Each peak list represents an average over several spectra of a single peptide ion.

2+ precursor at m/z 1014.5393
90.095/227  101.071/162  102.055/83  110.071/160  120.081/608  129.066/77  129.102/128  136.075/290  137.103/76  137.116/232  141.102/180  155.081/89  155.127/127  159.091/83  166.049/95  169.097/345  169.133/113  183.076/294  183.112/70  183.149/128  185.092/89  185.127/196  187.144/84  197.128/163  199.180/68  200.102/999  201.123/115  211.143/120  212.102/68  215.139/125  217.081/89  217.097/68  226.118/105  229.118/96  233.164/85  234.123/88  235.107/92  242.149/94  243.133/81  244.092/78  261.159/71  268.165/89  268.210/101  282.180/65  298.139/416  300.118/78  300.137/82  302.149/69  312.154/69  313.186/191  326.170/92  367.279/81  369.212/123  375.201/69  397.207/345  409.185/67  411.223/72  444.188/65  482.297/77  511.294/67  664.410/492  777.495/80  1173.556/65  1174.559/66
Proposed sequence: AQIFNFSSGPAMLPAEVLK(+8) (90%)
Modified residues: a heavy SILAC label on K19
Molecular formula: C87[13C]6H146N20[15N]2O26S
Share of listed intensity explained: 49%
Bond coverage: 7 of 18
Protein: Phosphoserine aminotransferase (serC, P23721)
Taxon: Escherichia coli
Identified fragments: imm. Q = 101.071; imm. E = 102.055; imm. F = 120.081; y1-H2O = 137.116; y1 = 155.127; b2-NH3 = 183.076; b2 = 200.102; int. GPA = 226.118; y2 = 268.210; int. LPA = 282.180; int. PAE = 298.139; int. PAM = 300.137; b3 = 313.186; y3 = 367.279; int. IFN = 375.201; int. PAEV = 397.207; int. FNF = 409.185; int. LPAE = 411.223; y6 = 664.410; y7 = 777.495

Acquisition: The sample was obtained from Escherichia coli. Ion dissociation was performed by HCD.